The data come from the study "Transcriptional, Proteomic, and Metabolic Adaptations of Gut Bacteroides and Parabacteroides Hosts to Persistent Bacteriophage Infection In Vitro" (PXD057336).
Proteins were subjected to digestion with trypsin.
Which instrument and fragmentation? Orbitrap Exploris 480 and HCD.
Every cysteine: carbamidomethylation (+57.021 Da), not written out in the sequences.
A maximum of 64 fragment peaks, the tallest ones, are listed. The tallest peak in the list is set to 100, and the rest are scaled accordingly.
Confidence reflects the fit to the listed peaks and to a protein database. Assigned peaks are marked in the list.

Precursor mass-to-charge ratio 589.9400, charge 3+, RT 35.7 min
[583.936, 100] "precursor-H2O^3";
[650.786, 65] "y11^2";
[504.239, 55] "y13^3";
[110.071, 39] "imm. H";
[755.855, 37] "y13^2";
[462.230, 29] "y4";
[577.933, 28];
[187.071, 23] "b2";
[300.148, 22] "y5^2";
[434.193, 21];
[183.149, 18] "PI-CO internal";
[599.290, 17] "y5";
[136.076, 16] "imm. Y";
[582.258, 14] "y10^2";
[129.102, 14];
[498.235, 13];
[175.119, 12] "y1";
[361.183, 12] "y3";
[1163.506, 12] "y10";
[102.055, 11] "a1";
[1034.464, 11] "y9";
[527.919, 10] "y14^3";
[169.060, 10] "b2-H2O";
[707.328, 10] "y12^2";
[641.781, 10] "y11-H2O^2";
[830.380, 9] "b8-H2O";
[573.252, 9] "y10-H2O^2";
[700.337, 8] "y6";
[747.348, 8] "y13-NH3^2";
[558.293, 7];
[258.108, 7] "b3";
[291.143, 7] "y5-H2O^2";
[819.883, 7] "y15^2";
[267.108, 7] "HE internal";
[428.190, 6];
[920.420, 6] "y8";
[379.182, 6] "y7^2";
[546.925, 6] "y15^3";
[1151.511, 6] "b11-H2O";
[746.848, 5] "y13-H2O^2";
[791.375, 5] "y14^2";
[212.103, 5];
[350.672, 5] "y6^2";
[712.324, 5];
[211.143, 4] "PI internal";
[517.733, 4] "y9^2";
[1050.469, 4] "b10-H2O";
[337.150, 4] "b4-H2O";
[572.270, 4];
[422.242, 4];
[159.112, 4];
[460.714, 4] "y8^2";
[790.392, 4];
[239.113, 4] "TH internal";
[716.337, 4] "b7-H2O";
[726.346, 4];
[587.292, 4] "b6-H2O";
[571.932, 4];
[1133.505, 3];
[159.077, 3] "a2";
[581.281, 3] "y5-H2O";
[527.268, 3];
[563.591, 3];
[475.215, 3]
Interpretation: EGAPIHENYGTHTGER
Confidence in the match: almost certain, 99%
PTMs: none; Chemical formula: C74H110N24O27; Monoisotopic mass: 1766.7972 Da; Matched intensity: 83%; Measured neutral mass: 1766.798 Da; Order not shown by the fragments: G14-E15